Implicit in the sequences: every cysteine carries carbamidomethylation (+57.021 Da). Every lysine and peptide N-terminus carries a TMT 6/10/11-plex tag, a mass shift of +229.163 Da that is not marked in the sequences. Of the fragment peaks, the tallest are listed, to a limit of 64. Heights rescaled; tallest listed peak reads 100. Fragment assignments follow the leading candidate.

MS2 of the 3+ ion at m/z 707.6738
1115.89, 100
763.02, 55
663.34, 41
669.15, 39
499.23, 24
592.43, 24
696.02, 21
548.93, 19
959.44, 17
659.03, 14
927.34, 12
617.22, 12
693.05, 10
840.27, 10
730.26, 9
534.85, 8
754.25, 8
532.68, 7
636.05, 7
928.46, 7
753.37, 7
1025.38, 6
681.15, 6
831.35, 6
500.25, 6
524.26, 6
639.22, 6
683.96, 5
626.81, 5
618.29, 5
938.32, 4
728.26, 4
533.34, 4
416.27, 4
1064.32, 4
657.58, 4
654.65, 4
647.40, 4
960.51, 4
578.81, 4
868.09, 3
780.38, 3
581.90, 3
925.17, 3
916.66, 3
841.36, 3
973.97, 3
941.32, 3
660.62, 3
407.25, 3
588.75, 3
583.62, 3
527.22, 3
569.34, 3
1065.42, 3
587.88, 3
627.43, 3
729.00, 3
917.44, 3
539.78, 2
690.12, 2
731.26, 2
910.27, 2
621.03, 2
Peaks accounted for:
| m/z | ion |
|---|---|
| 499.23 | y4 |
| 938.32 | y8 |
| 1025.38 | y9 |
| 696.02 | y12++ |
| 617.22 | b5 |
| 730.26 | b6 |
| 831.35 | b7 |
| 959.44 | b8 |
| 548.93 | b9++ |
| 592.43 | b10++ |
| 693.05 | b12++ |
| 728.26 | b13++ |
| 973.97 | b17++ |
| 639.22 | y6-H3PO4 |
| 753.37 | y7-H3PO4 |
| 840.27 | y8-H3PO4 |
| 927.34 | y9-H3PO4 |
| 532.68 | y10-H3PO4++ |
| 763.02 | b14-H3PO4++ |
| 868.09 | b16-H3PO4++ |
| 500.25 | y4 isotope |
| 618.29 | b5 isotope |
| 731.26 | b6 isotope |
| 841.36 | y8-H3PO4 isotope |
| 928.46 | y9-H3PO4 isotope |
| 960.51 | b8 isotope |
First choice: AGAGMITQHSSNAS[+79.9663]PINR, probability 0.90; alternatively AGAGMITQHSS[+79.9663]NASPINR, probability 0.05
Modified residues: phosphorylation on S14 | Molecular formula: C81[13C]4H143N27[15N]O31PS | Calculated monoisotopic mass: 2120.0037 Da | Mass error: -1.9 ppm | Backbone bonds with an ion: 10 of 17 | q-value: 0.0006 | Protein match: SAFB-like transcription modulator (SLTM, Q9NWH9) | Position in protein: 989-1006 | Precursor neutral mass: 2120.000 Da | Residues whose order the peaks leave open: A1-M5, S11-N12, P15-N17

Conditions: The specimen is from Homo sapiens. Sample details: strain: HEK293T; material: cells; extract: phosphopeptide enrichment (Fe-NTA); fraction: 1. The digestion used trypsin. Fragment spectra were generated by CID and measured on Orbitrap Fusion Lumos. Fragments were measured at unit resolution, so match them within 0.5 m/z.